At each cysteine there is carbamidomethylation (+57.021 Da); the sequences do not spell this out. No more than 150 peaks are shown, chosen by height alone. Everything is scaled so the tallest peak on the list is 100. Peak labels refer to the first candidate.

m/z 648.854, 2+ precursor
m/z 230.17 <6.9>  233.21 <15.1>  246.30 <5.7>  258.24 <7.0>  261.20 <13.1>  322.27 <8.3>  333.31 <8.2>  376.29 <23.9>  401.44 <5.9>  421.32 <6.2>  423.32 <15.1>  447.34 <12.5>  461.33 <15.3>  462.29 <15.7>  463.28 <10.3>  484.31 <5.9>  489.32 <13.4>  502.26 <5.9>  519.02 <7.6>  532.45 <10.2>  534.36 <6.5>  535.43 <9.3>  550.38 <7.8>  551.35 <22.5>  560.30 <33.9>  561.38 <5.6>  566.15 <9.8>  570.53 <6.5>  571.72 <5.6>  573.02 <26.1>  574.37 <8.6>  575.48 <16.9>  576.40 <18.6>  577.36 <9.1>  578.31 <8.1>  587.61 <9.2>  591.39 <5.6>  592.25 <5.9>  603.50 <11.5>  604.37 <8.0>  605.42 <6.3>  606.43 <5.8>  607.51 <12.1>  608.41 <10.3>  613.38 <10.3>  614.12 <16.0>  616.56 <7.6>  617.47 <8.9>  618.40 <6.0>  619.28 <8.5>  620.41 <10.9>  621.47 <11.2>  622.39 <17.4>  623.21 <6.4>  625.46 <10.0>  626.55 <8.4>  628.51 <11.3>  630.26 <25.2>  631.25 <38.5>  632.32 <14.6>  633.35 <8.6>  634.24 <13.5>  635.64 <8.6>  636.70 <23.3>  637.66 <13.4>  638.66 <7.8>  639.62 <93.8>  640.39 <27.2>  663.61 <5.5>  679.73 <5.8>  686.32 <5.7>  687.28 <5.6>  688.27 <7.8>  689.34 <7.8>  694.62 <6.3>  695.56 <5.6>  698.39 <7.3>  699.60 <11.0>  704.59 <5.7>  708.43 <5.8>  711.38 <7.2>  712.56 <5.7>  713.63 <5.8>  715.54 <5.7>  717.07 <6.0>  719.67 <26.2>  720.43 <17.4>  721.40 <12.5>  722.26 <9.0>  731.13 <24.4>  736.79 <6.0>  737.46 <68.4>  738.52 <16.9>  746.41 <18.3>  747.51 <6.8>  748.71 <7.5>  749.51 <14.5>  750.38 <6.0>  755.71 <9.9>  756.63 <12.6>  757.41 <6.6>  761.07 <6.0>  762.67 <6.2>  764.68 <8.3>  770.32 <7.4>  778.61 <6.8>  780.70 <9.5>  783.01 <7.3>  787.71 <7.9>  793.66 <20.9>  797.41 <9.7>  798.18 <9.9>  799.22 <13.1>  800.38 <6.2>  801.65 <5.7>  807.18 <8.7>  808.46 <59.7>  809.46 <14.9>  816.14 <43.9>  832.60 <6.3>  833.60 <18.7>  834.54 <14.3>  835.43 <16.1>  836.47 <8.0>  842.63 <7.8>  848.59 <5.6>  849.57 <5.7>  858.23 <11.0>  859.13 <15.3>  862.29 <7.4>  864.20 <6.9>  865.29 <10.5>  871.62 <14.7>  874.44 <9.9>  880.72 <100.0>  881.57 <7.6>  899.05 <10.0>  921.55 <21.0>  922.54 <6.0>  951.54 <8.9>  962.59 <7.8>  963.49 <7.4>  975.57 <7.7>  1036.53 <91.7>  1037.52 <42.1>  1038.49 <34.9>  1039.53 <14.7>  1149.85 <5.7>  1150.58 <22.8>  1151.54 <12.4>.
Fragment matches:
| m/z | ion |
|---|---|
| 233.21 | a2 |
| 261.20 | b2 |
| 376.29 | b3 |
| 423.32 | y3 |
| 461.33 | a4 or y7(2+) |
| 489.32 | b4 |
| 534.36 | y4-17 |
| 551.35 | y4 |
| 560.30 | b5 |
| 561.38 | b5+i |
| 575.48 | y9(2+) |
| 639.62 | precursor-18(2+) |
| 737.46 | y5 |
| 738.52 | y5+i |
| 746.41 | b6 |
| 747.51 | b6+i |
| 808.46 | y6 |
| 809.46 | y6+i |
| 874.44 | b7 |
| 921.55 | y7 |
| 922.54 | y7+i |
| 1036.53 | y8 |
| 1150.58 | b9 |
| 1151.54 | b9+i |
Putative peptide: FIDLAWQYLK
Assignment confidence: 99%
Modifications: none | Formula: C65H93N13O15 | Calculated mass: 1295.6914 Da | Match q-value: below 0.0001 | Residues the ladder does not order: Y8-L9

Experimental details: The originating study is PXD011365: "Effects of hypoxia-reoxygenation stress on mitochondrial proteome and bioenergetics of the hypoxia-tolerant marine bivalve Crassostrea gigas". The sample was sourced from Magallana gigas. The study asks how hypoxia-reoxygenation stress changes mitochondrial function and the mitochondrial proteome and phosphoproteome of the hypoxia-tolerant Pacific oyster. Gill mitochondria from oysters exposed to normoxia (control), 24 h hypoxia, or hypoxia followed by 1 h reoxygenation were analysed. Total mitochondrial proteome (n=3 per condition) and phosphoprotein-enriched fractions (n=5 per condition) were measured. Sample details: material: gill mitochondria; extract: phosphoprotein-enriched mitochondrial proteins. Proteins were cut into peptides with trypsin. Fragment m/z values are accurate only to about 0.5.